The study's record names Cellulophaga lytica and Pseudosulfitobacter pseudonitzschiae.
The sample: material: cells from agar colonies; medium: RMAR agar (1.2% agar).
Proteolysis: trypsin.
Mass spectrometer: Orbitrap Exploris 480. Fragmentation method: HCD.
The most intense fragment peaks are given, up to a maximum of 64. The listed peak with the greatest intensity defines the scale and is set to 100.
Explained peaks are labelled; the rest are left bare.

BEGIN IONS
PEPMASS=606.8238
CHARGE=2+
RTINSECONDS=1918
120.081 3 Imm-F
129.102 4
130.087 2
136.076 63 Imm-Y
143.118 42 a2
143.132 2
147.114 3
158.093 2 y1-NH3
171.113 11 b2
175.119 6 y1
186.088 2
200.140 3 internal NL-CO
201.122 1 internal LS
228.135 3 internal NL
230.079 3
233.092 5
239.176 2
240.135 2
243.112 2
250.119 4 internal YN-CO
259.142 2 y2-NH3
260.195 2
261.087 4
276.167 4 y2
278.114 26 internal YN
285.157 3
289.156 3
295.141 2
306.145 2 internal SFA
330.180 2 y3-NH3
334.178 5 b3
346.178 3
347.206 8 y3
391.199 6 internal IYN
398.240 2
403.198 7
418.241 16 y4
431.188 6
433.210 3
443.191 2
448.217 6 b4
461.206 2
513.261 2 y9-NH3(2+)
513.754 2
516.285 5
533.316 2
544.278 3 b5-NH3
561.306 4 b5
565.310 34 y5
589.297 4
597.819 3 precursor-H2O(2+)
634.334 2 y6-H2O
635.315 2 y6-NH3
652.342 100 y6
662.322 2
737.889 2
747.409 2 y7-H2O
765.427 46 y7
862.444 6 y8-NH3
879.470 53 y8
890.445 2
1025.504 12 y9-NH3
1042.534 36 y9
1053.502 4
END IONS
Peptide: GIYNLSFAATR
Conf.: near certain, 99%
Runners-up: none
Formula: C55H85N15O16
Calculated monoisotopic mass: 1211.6299 Da
Mass error: +2.6 ppm
Share of listed intensity explained: 86%
Cleavages seen: 9 of 10
From protein: PKD/Chitinase domain-containing protein (Celly_2489, F0RI25)
Measured neutral mass: 1211.633 Da
Peptide ends: one end was not made by the enzyme